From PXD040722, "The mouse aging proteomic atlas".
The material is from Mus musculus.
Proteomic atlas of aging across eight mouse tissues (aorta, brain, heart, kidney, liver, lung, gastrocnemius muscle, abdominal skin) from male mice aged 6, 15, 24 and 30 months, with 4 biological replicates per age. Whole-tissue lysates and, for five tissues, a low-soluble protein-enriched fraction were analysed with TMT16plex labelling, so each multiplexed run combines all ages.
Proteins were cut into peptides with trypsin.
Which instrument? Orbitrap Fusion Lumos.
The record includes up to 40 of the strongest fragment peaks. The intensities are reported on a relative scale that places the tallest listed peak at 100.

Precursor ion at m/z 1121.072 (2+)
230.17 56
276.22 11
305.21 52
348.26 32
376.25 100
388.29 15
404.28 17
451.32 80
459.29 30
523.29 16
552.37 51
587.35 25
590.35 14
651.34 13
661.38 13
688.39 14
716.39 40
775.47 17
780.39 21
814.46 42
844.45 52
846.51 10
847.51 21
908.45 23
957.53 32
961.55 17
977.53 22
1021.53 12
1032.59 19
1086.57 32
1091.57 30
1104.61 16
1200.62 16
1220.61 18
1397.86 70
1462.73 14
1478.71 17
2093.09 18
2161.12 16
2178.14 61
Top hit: (tmtpro)-AM(ox)QEQLENYDFTK(tmtpro) (firm, 99%)
Mods: a TMTpro tag on the N-terminus, oxidation on M2 and a TMTpro tag on K13 | Formula: C86[13C]14H155N19[15N]4O32S | Calculated mass: 2240.1280 Da | Bonds covered: 11 of 12 | Source protein: EH domain-containing protein 4 (Ehd4, Q9EQP2) | Position in protein: 361-373 | Taxon: Mus musculus | Measured neutral mass: 2240.129 Da | Residues the ladder does not order: D10-F11
Fragment matches:
y1: 451.32
y2: 552.37
y4: 814.46
y5: 977.53
y6: 1091.57
y7: 1220.61
b1: 376.25
b2: 523.29
b3: 651.34
b4: 780.39
b5: 908.45
b6: 1021.53
b2-CH4SO: 459.29
b3-CH4SO: 587.35
b4-CH4SO: 716.39
b5-CH4SO: 844.45
b6-CH4SO: 957.53
b7-CH4SO: 1086.57
b8-CH4SO: 1200.62
b10-CH4SO: 1478.71
a1: 348.26
intact tag: 305.21